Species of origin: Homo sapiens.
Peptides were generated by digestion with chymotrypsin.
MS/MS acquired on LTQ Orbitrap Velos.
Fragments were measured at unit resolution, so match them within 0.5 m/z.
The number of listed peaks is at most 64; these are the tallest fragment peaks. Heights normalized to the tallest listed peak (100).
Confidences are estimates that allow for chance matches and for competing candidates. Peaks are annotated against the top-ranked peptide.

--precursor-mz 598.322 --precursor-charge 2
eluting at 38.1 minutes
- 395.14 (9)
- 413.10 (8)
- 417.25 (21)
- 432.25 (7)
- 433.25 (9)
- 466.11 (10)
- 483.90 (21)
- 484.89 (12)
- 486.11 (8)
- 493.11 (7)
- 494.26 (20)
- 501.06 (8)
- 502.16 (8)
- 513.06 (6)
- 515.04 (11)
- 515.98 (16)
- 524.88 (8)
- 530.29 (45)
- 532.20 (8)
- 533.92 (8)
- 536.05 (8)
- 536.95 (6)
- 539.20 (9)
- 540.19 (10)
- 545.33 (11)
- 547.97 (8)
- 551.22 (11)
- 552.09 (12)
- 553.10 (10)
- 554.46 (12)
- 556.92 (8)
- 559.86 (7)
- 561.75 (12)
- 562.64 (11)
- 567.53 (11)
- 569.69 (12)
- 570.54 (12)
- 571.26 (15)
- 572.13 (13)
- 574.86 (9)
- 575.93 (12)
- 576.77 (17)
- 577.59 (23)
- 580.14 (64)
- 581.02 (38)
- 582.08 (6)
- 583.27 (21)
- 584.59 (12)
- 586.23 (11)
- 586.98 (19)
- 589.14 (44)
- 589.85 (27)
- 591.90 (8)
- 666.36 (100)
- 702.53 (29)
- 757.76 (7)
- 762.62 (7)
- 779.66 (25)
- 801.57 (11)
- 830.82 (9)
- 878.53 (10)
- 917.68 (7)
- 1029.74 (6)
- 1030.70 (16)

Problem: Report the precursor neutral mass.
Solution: 1194.629 Da = 2 × (m/z − 1.00728).

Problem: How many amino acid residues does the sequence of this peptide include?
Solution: Residues: 12.

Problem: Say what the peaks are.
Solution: 494.26 [y5], 551.22 [y6 +G], 666.36 [y7 +D], 878.53 [y9 +VI], 417.25 [b4], 530.29 [b5 +I], 702.53 [b7 +DG], 917.68 [b10 +SGA], 1030.70 [b11 +L], 589.14 [parent-H2O++]

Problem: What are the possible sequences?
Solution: GFIVIDGSGALF
Chance of being right: 0.99

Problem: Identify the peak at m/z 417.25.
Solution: m/z 417.25, ion b4, the first 4 residues (GFIV), charge 1+.

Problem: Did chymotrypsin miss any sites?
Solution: 2 altogether: after F2 and L11.

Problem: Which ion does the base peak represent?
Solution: At m/z 666.36 the ion is y7, which denotes the last 7 residues (DGSGALF), charge 1+.